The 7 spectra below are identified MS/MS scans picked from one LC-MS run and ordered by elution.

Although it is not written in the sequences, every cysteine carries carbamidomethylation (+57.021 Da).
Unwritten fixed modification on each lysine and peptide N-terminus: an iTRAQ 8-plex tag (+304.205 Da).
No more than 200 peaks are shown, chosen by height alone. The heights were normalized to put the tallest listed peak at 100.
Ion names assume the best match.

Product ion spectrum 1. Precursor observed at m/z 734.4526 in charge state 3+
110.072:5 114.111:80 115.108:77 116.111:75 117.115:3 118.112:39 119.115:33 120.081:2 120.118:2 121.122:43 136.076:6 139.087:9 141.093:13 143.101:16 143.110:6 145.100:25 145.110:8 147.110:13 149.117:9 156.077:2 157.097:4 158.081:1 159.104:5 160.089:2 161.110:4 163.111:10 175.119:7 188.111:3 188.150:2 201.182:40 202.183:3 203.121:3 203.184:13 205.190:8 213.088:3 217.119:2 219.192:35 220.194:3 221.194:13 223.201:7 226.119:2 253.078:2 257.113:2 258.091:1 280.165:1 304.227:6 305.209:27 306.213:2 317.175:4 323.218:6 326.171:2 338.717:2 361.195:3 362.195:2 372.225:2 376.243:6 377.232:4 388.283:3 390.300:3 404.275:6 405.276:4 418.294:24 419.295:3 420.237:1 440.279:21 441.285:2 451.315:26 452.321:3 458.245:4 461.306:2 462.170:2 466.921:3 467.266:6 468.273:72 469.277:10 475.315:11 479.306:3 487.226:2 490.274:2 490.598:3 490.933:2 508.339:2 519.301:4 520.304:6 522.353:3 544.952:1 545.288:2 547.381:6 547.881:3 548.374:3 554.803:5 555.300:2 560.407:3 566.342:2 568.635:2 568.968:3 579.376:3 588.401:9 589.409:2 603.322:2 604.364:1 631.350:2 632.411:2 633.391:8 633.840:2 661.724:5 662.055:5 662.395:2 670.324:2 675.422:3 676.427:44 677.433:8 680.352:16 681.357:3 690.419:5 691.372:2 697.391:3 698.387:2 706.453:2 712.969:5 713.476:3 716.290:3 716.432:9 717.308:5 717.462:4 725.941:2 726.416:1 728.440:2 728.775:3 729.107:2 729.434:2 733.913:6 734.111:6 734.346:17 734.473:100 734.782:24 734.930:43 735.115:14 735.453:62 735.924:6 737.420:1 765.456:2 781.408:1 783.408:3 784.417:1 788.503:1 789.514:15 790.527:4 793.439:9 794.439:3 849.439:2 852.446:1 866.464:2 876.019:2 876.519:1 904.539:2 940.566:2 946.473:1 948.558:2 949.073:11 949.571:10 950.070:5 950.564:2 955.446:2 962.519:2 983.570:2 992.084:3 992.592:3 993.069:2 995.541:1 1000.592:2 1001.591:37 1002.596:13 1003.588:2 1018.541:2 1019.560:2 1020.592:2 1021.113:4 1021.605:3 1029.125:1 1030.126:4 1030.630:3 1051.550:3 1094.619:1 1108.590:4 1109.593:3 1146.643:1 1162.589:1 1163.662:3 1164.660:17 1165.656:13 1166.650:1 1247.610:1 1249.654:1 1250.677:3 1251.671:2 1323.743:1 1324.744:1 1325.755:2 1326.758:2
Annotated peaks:
451.315 y1
547.381 y4(2+)
461.306 b1
737.420 b3
866.464 b4
490.274 b5(2+)
1108.590 b6
554.803 b6(2+)
603.322 b7(2+)
876.019 b9(2+)
849.439 b4-17
962.519 b5-17
728.440 precursor-18(3+)
728.775 precursor-17(3+)
305.209 tag ion
114.111 reporter ion
115.108 reporter ion
116.111 reporter ion
117.115 reporter ion
118.112 reporter ion
119.115 reporter ion
120.118 reporter ion
121.122 reporter ion
306.213 tag ion iso1
452.321 y1 iso1
547.881 y4(2+) iso1
555.300 b6(2+) iso1
729.107 precursor-17(3+) iso1
876.519 b9(2+) iso1
1109.593 b6 iso1
Rank 1: RFEELEPIKK (confidence 85%)
Mods: only the fixed ones; Error: +0.5 ppm; Explained intensity: 27%; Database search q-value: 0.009; From protein: Glutathione S-transferase (C7M84_002351, A0A423TR82); Protein positions: 642-651; Species: Penaeus vannamei

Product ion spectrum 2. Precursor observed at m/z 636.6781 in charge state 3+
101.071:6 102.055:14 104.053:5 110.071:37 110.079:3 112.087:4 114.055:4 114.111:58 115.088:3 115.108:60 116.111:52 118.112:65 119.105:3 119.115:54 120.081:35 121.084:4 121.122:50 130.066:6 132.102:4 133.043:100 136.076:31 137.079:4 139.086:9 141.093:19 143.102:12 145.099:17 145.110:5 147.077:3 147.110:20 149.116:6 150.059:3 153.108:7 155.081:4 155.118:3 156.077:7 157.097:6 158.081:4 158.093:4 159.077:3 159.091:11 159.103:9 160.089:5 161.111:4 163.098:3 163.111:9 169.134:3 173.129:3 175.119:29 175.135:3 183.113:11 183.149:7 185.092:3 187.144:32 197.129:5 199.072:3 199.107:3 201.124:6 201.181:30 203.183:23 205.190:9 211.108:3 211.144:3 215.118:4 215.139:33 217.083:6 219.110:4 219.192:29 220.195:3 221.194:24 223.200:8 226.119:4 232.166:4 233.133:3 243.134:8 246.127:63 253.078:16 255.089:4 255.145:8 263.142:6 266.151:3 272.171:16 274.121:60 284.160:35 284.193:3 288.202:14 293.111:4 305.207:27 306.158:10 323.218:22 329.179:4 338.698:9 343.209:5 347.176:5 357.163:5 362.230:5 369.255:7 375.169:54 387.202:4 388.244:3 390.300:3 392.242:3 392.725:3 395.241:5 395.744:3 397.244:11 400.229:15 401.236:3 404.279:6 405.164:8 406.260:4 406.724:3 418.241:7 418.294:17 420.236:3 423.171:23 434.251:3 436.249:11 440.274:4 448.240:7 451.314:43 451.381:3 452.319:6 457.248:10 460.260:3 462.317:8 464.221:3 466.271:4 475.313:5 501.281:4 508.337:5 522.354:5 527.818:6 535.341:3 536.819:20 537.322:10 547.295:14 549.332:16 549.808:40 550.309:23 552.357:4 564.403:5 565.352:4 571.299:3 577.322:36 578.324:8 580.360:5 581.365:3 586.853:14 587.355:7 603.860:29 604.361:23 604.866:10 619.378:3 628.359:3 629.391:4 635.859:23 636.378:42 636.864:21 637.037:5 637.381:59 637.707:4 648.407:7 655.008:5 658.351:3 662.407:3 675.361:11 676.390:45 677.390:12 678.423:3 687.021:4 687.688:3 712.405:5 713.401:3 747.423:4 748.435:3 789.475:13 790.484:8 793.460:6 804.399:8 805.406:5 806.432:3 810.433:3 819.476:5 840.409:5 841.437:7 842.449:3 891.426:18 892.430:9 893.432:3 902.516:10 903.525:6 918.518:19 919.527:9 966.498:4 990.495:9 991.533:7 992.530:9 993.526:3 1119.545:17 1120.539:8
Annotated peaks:
175.119 y1
272.171 y2
343.209 y3
400.229 y4
547.295 y5
675.361 y6
804.399 y7
891.426 y8
990.495 y9
1119.545 y10
406.260 b1
577.322 b3
676.390 b4
789.475 b5
918.518 b6
158.093 y1-17
255.145 y2-17
549.332 a3
101.071 imm(Q)
102.055 imm(E)
112.087 imm(R-17)
114.111 reporter ion
115.108 reporter ion
116.111 reporter ion
118.112 reporter ion
119.105 reporter ion
119.115 reporter ion
121.122 reporter ion
401.236 y4 iso1
578.324 b3 iso1
677.390 b4 iso1
790.484 b5 iso1
805.406 y7 iso1
892.430 y8 iso1
893.432 y8 iso2
919.527 b6 iso1
1120.539 y10 iso1
Rank 1: TGNVIEVSEQFGAPR (confidence 99%)
Mods: only the fixed ones; Error: +3.6 ppm; Explained intensity: 29%; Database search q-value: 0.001; From protein: Echinoderm microtubule-associated protein-like 1 (C7M84_007343, A0A3R7QC40); Protein positions: 562-576; Species: Penaeus vannamei

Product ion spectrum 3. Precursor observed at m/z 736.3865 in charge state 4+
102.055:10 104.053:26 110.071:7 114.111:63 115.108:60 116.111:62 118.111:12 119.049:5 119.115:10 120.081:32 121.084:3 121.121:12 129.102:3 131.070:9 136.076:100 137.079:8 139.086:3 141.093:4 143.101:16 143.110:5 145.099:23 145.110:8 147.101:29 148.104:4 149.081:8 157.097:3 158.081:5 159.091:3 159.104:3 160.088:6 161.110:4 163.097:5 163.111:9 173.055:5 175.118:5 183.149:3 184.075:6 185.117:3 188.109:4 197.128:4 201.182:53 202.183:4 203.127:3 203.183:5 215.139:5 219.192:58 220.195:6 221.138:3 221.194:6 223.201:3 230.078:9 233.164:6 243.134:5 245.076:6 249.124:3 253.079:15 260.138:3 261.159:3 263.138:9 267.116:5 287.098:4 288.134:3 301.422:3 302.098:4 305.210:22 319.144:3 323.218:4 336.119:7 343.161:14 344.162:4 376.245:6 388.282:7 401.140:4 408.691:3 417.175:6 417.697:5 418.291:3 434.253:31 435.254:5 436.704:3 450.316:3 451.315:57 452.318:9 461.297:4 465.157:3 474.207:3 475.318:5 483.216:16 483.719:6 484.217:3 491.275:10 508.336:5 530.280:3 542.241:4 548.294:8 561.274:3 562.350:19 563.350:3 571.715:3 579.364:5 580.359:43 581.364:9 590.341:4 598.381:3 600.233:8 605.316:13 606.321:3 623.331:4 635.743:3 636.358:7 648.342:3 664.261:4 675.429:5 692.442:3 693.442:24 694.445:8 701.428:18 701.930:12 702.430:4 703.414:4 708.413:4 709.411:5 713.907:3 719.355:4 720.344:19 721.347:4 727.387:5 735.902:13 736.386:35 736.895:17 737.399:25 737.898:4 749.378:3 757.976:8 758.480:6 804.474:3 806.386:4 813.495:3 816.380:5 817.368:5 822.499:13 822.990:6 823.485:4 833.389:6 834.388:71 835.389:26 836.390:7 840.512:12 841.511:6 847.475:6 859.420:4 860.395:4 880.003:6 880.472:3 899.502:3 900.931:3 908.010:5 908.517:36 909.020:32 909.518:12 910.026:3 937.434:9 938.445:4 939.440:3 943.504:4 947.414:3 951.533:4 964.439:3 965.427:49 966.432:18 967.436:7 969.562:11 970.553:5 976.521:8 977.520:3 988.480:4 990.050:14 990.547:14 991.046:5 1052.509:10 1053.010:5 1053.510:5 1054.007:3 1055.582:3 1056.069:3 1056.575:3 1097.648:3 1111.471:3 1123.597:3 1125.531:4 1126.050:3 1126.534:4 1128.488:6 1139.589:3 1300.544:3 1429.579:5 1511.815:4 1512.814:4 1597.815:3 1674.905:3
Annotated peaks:
451.315 y1
580.359 y2
693.442 y3
840.512 y4
969.562 y5
701.428 y6(2+)
757.976 y7(2+)
822.499 y8(2+)
880.003 y9(2+)
908.517 y10(2+)
990.050 y11(2+)
1055.582 y12(2+)
434.253 b1
491.275 b2
548.294 b3
605.316 b4
719.355 b5
833.389 b6
964.439 b7
1125.531 b15(2+)
562.350 y2-18
675.429 y3-18
951.533 y5-18
813.495 y8-18(2+)
899.502 y10-18(2+)
530.280 b3-18
816.380 b6-17
947.414 b7-17
736.386 precursor(4+)
302.098 int GDE
336.119 int YGD
465.157 int YGDE
709.411 int KEF
804.474 int EIKE
102.055 imm(E)
104.053 imm(M)
136.076 imm(Y)
305.210 tag ion
114.111 reporter ion
115.108 reporter ion
116.111 reporter ion
118.111 reporter ion
119.115 reporter ion
121.121 reporter ion
137.079 imm(Y) iso1
435.254 b1 iso1
452.318 y1 iso1
563.350 y2-18 iso1
581.364 y2 iso1
606.321 b4 iso1
694.445 y3 iso1
701.930 y6(2+) iso1
702.430 y6(2+) iso2
758.480 y7(2+) iso1
841.511 y4 iso1
909.020 y10(2+) iso1
909.518 y10(2+) iso2
910.026 y10(2+) iso3
990.547 y11(2+) iso1
991.046 y11(2+) iso2
Rank 1: EGGGNNMYGDEIKEFLEK (confidence 99%)
Mods: only the fixed ones; Error: -3.1 ppm; Explained intensity: 47%; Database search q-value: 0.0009; From protein: Glutathione synthetase (C7M84_018186, A0A3R7PEY0); Protein positions: 125-142; Species: Penaeus vannamei

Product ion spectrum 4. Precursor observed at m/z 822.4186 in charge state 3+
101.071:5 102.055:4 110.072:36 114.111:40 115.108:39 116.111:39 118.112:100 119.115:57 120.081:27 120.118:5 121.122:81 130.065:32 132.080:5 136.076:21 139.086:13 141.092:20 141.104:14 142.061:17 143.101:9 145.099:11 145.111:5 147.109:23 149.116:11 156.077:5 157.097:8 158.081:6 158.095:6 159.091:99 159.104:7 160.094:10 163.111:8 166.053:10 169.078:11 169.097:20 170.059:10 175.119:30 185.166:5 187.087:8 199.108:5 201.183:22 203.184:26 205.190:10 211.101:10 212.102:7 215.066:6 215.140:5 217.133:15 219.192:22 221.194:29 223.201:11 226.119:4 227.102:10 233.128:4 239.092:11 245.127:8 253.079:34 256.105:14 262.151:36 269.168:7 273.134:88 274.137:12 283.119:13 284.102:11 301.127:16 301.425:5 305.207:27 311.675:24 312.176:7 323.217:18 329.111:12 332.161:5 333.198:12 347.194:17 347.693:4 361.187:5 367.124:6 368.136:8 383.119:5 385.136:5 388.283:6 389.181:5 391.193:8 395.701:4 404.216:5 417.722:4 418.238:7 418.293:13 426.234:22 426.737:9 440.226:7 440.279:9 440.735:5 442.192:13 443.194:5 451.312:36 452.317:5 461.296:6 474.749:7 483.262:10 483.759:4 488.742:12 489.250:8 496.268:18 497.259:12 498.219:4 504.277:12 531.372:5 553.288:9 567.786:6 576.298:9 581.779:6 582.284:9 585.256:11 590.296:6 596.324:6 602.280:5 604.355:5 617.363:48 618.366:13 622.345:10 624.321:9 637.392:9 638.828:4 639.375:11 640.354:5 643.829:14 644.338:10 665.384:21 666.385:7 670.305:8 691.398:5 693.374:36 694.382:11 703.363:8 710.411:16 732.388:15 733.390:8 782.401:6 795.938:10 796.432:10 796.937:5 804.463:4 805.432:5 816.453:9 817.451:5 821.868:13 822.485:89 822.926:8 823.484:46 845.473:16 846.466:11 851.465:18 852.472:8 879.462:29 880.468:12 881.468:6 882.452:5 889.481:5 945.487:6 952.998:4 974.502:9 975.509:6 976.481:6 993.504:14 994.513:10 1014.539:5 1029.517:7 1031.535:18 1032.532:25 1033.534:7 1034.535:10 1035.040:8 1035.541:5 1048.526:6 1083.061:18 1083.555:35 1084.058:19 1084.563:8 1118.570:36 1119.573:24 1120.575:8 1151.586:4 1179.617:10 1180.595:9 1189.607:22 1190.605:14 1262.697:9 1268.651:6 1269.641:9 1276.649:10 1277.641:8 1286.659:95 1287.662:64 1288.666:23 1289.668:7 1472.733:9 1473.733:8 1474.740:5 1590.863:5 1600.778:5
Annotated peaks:
175.119 y1
262.151 y2
391.193 y3
504.277 y4
617.363 y5
732.388 y6
845.473 y7
1031.535 y9
1118.570 y10
1189.607 y11
1286.659 y12
643.829 y12(2+)
1472.733 y13
993.504 b6
1276.649 b8
158.095 y1-17
245.127 y2-17
1268.651 y12-18
1269.641 y12-17
976.481 b6-17
389.181 int PYGA
442.192 int PASGE
102.055 imm(E)
136.076 imm(Y)
159.091 imm(W)
114.111 reporter ion
115.108 reporter ion
116.111 reporter ion
118.112 reporter ion
119.115 reporter ion
120.118 reporter ion
121.122 reporter ion
160.094 imm(W) iso1
443.194 int PASGE iso1
618.366 y5 iso1
733.390 y6 iso1
994.513 b6 iso1
1119.573 y10 iso1
1120.575 y10 iso2
1190.605 y11 iso1
1277.641 b8 iso1
1287.662 y12 iso1
1288.666 y12 iso2
1289.668 y12 iso3
1473.733 y13 iso1
1474.740 y13 iso2
Rank 1: NWPYGAWPASGEIDILESR (confidence 99%)
Mods: only the fixed ones; Error: +0.4 ppm; Explained intensity: 38%; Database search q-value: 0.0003

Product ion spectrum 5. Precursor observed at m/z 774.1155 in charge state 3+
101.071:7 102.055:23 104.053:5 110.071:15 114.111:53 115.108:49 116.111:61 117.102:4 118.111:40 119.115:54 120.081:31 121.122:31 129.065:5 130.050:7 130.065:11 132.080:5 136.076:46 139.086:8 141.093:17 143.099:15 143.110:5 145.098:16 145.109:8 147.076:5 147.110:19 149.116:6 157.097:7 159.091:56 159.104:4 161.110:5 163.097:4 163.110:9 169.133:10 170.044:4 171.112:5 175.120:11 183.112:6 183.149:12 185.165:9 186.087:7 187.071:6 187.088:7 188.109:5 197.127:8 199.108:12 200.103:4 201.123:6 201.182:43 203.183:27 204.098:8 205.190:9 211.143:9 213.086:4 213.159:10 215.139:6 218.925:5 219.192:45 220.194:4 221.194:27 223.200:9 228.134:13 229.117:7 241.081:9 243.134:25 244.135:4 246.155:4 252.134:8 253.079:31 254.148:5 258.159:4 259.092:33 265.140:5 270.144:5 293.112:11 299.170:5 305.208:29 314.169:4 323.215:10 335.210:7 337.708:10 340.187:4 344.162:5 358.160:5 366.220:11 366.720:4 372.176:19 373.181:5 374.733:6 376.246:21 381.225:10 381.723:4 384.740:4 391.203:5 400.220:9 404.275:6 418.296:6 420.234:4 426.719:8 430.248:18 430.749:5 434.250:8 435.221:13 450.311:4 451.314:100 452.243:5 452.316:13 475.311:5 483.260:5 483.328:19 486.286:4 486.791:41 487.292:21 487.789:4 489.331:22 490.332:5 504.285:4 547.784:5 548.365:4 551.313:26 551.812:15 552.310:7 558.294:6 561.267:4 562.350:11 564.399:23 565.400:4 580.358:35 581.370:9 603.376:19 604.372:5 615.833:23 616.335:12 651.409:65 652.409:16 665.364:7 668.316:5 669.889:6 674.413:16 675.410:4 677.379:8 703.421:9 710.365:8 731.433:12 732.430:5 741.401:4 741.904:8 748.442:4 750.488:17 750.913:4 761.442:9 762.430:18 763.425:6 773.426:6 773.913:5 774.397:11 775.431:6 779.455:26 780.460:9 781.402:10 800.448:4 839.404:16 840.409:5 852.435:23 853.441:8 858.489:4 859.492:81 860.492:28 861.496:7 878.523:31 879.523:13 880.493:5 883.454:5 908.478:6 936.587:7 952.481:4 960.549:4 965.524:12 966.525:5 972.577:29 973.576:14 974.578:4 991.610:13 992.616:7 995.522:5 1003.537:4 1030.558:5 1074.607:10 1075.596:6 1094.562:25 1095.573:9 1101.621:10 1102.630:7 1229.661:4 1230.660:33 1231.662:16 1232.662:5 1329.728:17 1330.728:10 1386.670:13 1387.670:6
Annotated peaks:
451.314 y1
580.358 y2
779.455 y4
878.523 y5
991.610 y6
376.246 b1
489.331 b2
603.376 b3
674.413 b4
731.433 b5
859.492 b6
972.577 b7
1101.621 b8
1230.660 b9
1329.728 b10
562.350 y2-18
761.442 y4-18
762.430 y4-17
381.225 y4-18(2+)
299.170 int INA
358.160 int EEV
372.176 int IEE
101.071 imm(Q)
102.055 imm(E)
114.111 reporter ion
115.108 reporter ion
116.111 reporter ion
117.102 reporter ion
118.111 reporter ion
119.115 reporter ion
121.122 reporter ion
373.181 int IEE iso1
452.316 y1 iso1
490.332 b2 iso1
675.410 b4 iso1
732.430 b5 iso1
780.460 y4 iso1
860.492 b6 iso1
861.496 b6 iso2
879.523 y5 iso1
973.576 b7 iso1
974.578 b7 iso2
992.616 y6 iso1
1102.630 b8 iso1
1231.662 b9 iso1
1232.662 b9 iso2
1330.728 b10 iso1
Rank 1: AINAGQIEEVIVQAEK (confidence 99%)
Mods: only the fixed ones; Error: -0.5 ppm; Explained intensity: 38%; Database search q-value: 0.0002; From protein: NADH dehydrogenase (C7M84_016726, A0A3R7QEY9); Protein positions: 70-85; Species: Penaeus vannamei

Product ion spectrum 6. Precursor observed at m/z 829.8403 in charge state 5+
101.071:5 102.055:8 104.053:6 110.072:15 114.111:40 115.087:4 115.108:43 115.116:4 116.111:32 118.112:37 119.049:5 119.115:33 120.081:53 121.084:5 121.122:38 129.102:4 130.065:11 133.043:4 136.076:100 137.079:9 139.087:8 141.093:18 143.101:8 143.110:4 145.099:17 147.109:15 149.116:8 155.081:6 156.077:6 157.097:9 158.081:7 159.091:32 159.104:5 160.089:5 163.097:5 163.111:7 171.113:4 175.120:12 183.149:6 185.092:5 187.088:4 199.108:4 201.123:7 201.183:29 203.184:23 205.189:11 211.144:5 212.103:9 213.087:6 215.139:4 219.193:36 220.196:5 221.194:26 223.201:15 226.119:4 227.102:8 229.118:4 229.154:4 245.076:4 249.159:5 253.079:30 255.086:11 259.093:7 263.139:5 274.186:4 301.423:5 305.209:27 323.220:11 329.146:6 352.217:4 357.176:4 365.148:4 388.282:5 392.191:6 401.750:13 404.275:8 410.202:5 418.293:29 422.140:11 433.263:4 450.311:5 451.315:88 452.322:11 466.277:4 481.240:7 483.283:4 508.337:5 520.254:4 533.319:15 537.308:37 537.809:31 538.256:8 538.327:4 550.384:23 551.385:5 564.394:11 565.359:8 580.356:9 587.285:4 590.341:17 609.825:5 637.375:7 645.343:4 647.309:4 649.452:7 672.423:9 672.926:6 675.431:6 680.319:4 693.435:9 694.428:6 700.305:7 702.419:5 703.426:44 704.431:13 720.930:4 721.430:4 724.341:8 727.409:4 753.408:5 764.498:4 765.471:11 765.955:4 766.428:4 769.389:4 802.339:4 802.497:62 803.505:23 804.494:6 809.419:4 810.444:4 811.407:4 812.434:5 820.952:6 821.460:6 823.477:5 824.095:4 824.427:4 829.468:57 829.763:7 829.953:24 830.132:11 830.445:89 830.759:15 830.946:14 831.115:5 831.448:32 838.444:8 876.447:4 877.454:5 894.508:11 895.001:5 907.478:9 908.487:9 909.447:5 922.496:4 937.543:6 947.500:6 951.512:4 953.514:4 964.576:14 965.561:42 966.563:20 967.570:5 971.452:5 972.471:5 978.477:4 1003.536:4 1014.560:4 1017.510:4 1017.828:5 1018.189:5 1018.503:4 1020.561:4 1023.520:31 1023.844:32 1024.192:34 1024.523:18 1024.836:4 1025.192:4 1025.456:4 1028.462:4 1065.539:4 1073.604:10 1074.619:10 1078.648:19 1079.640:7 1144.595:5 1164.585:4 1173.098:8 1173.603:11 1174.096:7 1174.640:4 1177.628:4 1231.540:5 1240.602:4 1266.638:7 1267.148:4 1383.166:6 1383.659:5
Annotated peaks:
451.315 y1
550.384 y2
649.452 y3
672.423 y6(2+)
765.471 y8(2+)
894.508 y10(2+)
418.293 b1
533.319 b2
590.341 b3
703.426 b4
802.497 b5
965.561 b6
1078.648 b7
720.930 y7-18(2+)
721.430 y7-17(2+)
675.431 a4
212.103 int PGG
410.202 int PGGPT
538.256 int PGGPTQ
101.071 imm(Q)
102.055 imm(E)
136.076 imm(Y)
159.091 imm(W)
305.209 tag ion
114.111 reporter ion
115.108 reporter ion
115.116 reporter ion
116.111 reporter ion
118.112 reporter ion
119.115 reporter ion
121.122 reporter ion
137.079 imm(Y) iso1
452.322 y1 iso1
551.385 y2 iso1
672.926 y6(2+) iso1
704.431 b4 iso1
803.505 b5 iso1
966.563 b6 iso1
967.570 b6 iso2
Rank 1: IDGIVYLPGGPTQWGQNEQEEADKFDVVK (confidence 90%)
Mods: only the fixed ones; Error: -5.6 ppm; Explained intensity: 38%; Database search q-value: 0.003; From protein: Uncharacterized protein (C7M84_022289, A0A3R7MS62); Protein positions: 76-104; Species: Penaeus vannamei

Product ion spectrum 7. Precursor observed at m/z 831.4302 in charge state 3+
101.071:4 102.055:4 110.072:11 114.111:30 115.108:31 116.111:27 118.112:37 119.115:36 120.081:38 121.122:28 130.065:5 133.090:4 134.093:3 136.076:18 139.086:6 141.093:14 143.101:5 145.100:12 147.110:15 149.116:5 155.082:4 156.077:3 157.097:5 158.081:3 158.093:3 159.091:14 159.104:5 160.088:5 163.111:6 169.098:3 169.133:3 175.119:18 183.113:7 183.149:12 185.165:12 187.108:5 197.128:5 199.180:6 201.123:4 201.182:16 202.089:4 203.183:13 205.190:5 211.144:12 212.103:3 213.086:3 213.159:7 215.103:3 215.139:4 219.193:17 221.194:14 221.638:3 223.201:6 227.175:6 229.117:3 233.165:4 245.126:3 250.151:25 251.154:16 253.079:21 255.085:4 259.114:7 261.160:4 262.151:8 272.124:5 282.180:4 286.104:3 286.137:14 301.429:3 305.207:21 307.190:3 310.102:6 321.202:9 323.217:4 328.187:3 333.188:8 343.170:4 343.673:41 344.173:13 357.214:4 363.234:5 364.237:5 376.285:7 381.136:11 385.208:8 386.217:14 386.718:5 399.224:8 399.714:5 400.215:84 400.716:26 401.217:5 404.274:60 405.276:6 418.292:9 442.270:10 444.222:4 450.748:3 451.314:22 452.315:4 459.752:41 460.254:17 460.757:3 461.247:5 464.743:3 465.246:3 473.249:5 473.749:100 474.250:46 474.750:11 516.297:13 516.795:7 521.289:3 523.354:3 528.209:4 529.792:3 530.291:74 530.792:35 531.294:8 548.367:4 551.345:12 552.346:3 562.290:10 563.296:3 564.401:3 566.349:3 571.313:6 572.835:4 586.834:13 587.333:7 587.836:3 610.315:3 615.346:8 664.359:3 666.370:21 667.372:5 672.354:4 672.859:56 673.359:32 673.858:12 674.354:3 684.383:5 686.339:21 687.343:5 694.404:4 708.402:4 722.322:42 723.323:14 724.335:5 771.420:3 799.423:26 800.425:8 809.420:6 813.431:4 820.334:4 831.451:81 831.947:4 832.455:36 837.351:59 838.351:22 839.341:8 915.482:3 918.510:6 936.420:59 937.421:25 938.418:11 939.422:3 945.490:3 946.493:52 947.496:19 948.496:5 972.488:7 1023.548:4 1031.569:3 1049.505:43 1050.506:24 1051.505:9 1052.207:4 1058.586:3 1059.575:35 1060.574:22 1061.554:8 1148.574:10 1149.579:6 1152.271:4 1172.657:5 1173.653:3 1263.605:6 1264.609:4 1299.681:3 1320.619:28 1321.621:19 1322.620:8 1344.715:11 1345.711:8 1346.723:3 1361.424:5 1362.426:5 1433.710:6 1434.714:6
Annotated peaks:
175.119 y1
262.151 y2
333.188 y3
461.247 y4
562.290 y5
722.322 y6
837.351 y7
936.420 y8
1049.505 y9
1148.574 y10
1263.605 y11
1320.619 y12
1433.710 y13
442.270 b1
221.638 b1(2+)
571.313 b2
686.339 b3
343.673 b3(2+)
799.423 b4
400.215 b4(2+)
946.493 b5
473.749 b5(2+)
1059.575 b6
530.291 b6(2+)
1172.657 b7
586.834 b7(2+)
615.346 b8(2+)
1344.715 b9
672.859 b9(2+)
158.093 y1-17
245.126 y2-17
444.222 y4-17
820.334 y7-17
464.743 b5-18(2+)
521.289 b6-18(2+)
185.165 int VL-28
187.108 int DV-28
199.180 int LI-28
201.123 int DL-28
213.159 int VL
215.103 int DV
227.175 int LI
229.117 int DL
233.165 int LF-28
261.160 int LF
272.124 int GDV
286.137 int IGD
328.187 int DVL
385.208 int IGDV
399.224 int LIGD
101.071 imm(Q)
102.055 imm(E)
110.072 imm(H)
114.111 reporter ion
115.108 reporter ion
116.111 reporter ion
118.112 reporter ion
119.115 reporter ion
121.122 reporter ion
344.173 b3(2+) iso1
400.716 b4(2+) iso1
401.217 b4(2+) iso2
465.246 b5-18(2+) iso1
474.250 b5(2+) iso1
474.750 b5(2+) iso2
530.792 b6(2+) iso1
531.294 b6(2+) iso2
563.296 y5 iso1
587.333 b7(2+) iso1
587.836 b7(2+) iso2
673.359 b9(2+) iso1
673.858 b9(2+) iso2
674.354 b9(2+) iso3
687.343 b3 iso1
723.323 y6 iso1
800.425 b4 iso1
838.351 y7 iso1
937.421 y8 iso1
938.418 y8 iso2
939.422 y8 iso3
947.496 b5 iso1
948.496 b5 iso2
1050.506 y9 iso1
1051.505 y9 iso2
1060.574 b6 iso1
1149.579 y10 iso1
1173.653 b7 iso1
1264.609 y11 iso1
1321.621 y12 iso1
1322.620 y12 iso2
1345.711 b9 iso1
1346.723 b9 iso2
1434.714 y13 iso1
Rank 1: HEDLFLIGDVLVDCTQASR (confidence 99%)
Mods: only the fixed ones; Error: +0.2 ppm; Explained intensity: 62%; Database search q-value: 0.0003

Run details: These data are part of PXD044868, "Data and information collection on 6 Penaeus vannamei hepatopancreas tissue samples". Taxon: Penaeus vannamei. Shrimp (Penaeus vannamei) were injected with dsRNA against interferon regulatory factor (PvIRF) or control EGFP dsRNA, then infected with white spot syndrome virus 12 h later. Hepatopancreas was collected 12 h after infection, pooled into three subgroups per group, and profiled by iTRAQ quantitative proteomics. Sample details: material: hepatopancreas; treatment: white spot syndrome virus infection; time: 12 h post infection. Proteolysis was carried out with trypsin. Note that the instrument was Q Exactive HF.